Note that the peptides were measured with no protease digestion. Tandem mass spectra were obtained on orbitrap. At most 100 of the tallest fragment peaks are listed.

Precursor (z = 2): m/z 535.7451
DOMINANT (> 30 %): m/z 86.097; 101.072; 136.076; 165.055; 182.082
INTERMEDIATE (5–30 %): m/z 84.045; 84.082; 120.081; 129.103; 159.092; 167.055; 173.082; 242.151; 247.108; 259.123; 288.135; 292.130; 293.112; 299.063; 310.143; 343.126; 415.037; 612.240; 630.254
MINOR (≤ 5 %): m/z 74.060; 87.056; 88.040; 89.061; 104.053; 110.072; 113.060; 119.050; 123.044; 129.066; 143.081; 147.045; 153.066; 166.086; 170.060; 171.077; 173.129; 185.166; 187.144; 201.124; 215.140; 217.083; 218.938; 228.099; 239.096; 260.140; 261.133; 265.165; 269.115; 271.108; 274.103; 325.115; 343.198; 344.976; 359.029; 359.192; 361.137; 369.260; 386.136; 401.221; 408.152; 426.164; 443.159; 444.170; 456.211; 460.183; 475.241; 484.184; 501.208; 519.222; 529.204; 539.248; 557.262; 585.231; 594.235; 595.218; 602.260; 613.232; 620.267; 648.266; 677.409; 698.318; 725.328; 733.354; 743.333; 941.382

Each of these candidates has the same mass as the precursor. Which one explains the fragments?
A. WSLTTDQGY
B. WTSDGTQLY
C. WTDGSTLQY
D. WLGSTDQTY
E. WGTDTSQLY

Answer: C, WTDGSTLQY. Series b and y, matched ions: 1 for A, 3 for B, 5 for C, 1 for D and 3 for E.

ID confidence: 0.99
Marked peaks: {"74.060": "T immonium", "84.045": "Q-NH3 immonium", "86.097": "L/I immonium", "88.040": "D immonium", "101.072": "Q immonium", "136.076": "Y immonium", "159.092": "W immonium", "182.082": "y1", "187.144": "internal TL-CO", "215.140": "internal TL", "217.083": "internal TD", "242.151": "internal LQ", "260.140": "a2", "274.103": "internal TDG", "288.135": "b2", "292.130": "y2-H2O", "293.112": "y2-NH3", "310.143": "y2", "343.198": "internal TLQ", "359.192": "internal GSTL", "361.137": "internal TDGS", "460.183": "b4", "529.204": "b5-H2O", "620.267": "a6", "630.254": "b6-H2O", "648.266": "b6", "743.333": "b7-H2O"}